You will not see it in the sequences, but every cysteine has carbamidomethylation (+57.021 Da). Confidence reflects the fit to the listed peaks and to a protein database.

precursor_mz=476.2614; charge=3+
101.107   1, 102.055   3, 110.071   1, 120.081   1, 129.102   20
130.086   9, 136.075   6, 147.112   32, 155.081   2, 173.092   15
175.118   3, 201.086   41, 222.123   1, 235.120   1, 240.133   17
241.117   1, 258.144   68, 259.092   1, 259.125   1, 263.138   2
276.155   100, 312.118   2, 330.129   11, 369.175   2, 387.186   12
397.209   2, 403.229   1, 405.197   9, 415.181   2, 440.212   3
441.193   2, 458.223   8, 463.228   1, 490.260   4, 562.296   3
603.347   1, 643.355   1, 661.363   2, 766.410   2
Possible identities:
* HPVEVVYLSGAQK: near certain
Mods: none; Chemical formula: C65H103N17O19; Precursor error: +0.5 ppm; Intensity explained: 40%; Cleavages seen: 8 of 12; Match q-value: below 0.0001; From protein: Putative pre-mRNA-splicing factor ATP-dependent RNA helicase DHX32 (Dhx32, Q8BZS9); Position in protein: 241-253; Protein's organism: Mus musculus; Order not shown by the fragments: H1-P2, V3-E4, G10-Q12
Peaks accounted for: {"147.112": "y1", "403.229": "y4", "490.260": "y5", "603.347": "y6", "766.410": "y7", "235.120": "b2", "463.228": "b4", "562.296": "b5", "661.363": "b6", "129.102": "y1-18", "130.086": "y1-17", "258.144": "y2-17", "643.355": "b6-18", "101.107": "immonium K", "102.055": "immonium E", "110.071": "immonium H", "136.075": "immonium Y"}

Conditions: The sample is from Mus musculus. Sample details: strain: Pkd1 flox/flox; Pax8rtTA; TetOCre; material: primary kidney cell culture; extract: anti-Anks3 immunoprecipitate, 75 kDa gel band. Protease used: trypsin. The experiment used Q Exactive Plus as its mass spectrometer.